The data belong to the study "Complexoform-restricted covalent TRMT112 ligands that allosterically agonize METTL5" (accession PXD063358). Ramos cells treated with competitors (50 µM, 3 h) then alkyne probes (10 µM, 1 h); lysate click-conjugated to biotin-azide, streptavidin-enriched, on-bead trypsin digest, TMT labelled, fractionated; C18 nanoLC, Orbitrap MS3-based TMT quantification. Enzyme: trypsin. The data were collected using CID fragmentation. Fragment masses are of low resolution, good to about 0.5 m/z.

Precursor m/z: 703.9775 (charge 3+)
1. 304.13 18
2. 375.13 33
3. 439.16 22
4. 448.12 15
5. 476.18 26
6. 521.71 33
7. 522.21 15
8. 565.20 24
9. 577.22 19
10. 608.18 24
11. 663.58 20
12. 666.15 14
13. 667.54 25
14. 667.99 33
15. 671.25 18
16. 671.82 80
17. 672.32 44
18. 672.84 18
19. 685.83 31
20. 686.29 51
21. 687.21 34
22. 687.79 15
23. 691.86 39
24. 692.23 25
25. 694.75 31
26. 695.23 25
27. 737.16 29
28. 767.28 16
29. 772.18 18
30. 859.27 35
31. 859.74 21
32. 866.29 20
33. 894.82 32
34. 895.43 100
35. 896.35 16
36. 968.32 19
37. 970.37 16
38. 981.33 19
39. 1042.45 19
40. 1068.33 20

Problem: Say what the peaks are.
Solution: 304.13 (y2 +ER), 375.13 (y3 +A), 476.18 (y4 +T), 577.22 (y5 +T), 737.16 (y6 +C[Carbamidomethyl]), 866.29 (y7 +E), 981.33 (y8 +D), 1068.33 (y9 +S), 608.18 (y10(2+) +F), 859.74 (y15(2+)), 895.43 (b6), 448.12 (b6(2+)), 1042.45 (b7 +F), 521.71 (b7(2+)), 565.20 (b8(2+) +S), 687.79 (b10(2+) +DE), 767.28 (b11(2+) +C[Carbamidomethyl]), 968.32 (b15(2+)), 894.82 (b14-H2O(2+)), 522.21 (a3), 896.35 (b6 isotope)

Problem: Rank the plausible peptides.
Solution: [TMTpro]-SSADTEFSDEC[Carbamidomethyl]TTAER 0.99

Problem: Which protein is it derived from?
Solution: 3'-5' RNA helicase YTHDC2 (YTHDC2, Q9H6S0), residues 1201 to 1216.